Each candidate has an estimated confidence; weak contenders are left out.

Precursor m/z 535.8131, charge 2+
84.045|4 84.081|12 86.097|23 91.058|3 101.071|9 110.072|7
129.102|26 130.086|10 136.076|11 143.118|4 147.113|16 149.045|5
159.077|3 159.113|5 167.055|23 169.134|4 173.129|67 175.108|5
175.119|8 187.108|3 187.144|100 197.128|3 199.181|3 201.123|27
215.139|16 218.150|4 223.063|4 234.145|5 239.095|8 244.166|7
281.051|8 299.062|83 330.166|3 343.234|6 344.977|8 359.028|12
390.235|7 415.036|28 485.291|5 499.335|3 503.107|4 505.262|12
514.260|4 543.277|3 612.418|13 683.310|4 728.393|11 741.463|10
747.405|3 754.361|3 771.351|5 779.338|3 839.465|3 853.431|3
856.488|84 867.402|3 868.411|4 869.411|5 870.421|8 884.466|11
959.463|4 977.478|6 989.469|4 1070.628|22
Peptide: TIDELRPVK (very high, 99%)
Mods: none
Precursor error: -1.4 ppm
Explained intensity: 43%
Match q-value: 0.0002
Protein match: Exosome complex component Rrp41 (ecx1, A0A060HEZ9)
Residues: 19-27
Taxon: Nitrososphaera viennensis
Labelled peaks: E-H2O immonium = 84.045, K-NH3 immonium = 84.081, L/I immonium = 86.097, y1-H2O = 129.102, y1-NH3 = 130.086, y1 = 147.113, a2 = 187.144, b2-H2O = 197.128, b2 = 215.139, b3 = 330.166, y3 = 343.234, y8^2+ = 485.291, y4 = 499.335, internal DELR = 514.260, y5 = 612.418, b6 = 728.393, y6 = 741.463, y7-NH3 = 839.465, y7 = 856.488

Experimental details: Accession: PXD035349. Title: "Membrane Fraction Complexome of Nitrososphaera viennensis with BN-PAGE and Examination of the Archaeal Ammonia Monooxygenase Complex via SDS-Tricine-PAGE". Sample species: Nitrososphaera viennensis EN76. Membrane fractions were isolated by ultracentrifugation, solubilised with DDM and separated by 3-12% BN-PAGE or 15% SDS-Tricine-PAGE. Gel bands were reduced, alkylated and digested with trypsin, chymotrypsin or GluC, then desalted on C18 StageTips. Analysis by nanoLC-MS/MS on a Q Exactive HF-X with HCD. Digestion: trypsin. Multiply charged fragments may be listed at their singly charged m/z, since the data were charge-deconvoluted.